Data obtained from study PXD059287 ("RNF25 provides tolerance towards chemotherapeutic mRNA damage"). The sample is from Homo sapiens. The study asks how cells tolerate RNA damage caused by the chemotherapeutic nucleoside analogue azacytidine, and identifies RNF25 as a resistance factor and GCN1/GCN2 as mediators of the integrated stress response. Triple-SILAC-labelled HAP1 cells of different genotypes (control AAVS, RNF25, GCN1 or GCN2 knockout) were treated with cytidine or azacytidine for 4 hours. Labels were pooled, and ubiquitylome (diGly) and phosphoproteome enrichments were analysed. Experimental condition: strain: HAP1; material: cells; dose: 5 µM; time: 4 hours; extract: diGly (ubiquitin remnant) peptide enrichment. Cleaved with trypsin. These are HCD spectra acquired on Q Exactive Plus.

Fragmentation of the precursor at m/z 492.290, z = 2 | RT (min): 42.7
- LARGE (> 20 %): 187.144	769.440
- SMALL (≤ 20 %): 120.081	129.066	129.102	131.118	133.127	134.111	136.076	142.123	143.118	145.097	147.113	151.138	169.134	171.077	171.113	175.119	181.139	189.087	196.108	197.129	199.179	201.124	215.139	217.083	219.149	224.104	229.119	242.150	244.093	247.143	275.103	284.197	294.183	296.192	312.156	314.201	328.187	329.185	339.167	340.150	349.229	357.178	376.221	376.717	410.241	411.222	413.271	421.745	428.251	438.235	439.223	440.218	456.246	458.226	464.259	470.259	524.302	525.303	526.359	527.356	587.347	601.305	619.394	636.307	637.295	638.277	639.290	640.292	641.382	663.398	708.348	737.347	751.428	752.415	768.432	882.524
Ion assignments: y1 +K(+4.03) = 151.138, y2 +Y = 314.201, y3 +V = 413.271, y4 +I = 526.359, y5 +D = 641.382, y6 +Q = 769.440, y7 +L = 882.524, b2 +TL = 215.139, b4 +QD = 458.226, y1-H2O = 133.127, y1-NH3 = 134.111, y2-H2O = 296.192, y6-H2O = 751.428, y6-NH3 = 752.415, y6-H2O++ = 376.221, b2-H2O = 197.129, b4-H2O = 440.218, a2 = 187.144, DI-CO internal = 201.124, DI internal = 229.119, LQ internal = 242.150, QD internal = 244.093, DIV internal = 328.187, LQD internal = 357.178, QDIV internal = 456.246, LQDI internal = 470.259, immonium Y = 136.076
Interpretation: TLQDIVYK(+4.03), probability 99%
Modified residues: a SILAC label on K8
Theoretical neutral mass: 982.5637 Da
Intensity explained: 70%
Cleavages seen: 7 of 7
Measured neutral mass: 982.565 Da